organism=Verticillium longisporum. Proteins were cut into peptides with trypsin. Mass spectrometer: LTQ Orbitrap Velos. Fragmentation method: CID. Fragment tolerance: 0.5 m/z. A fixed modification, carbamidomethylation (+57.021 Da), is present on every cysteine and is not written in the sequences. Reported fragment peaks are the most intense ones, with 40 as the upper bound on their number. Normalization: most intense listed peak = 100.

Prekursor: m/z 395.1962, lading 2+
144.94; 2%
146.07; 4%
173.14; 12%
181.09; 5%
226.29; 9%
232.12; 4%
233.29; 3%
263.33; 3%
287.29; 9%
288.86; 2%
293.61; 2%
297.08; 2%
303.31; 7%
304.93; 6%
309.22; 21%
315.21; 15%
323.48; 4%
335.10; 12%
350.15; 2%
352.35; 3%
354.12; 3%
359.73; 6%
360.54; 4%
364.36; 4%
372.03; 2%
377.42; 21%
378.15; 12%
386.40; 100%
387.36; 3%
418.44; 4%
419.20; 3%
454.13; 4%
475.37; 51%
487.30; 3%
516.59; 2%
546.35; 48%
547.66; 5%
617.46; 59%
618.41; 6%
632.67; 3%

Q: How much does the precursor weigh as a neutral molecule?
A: Take the m/z, subtract 1.00728, multiply what remains by 2, and you get 788.378 Da.

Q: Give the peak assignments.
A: y2 +GR 232.12, y3 +A 303.31, y4 +D 418.44, y5 +G 475.37, y6 +A 546.35, y7 +A 617.46, y7 2+ 309.22, b2 +AT 173.14, b4 +AA 315.21, b6 +GD 487.30, b3-H2O 226.29, a4 287.29, prec-H2O 2+ 386.40, y7 iso1 618.41

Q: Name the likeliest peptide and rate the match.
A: ATAAGDAGR
Estimated confidence: 99%

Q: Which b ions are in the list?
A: b2, b4 and b6.

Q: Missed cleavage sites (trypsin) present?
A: Missed sites: 0.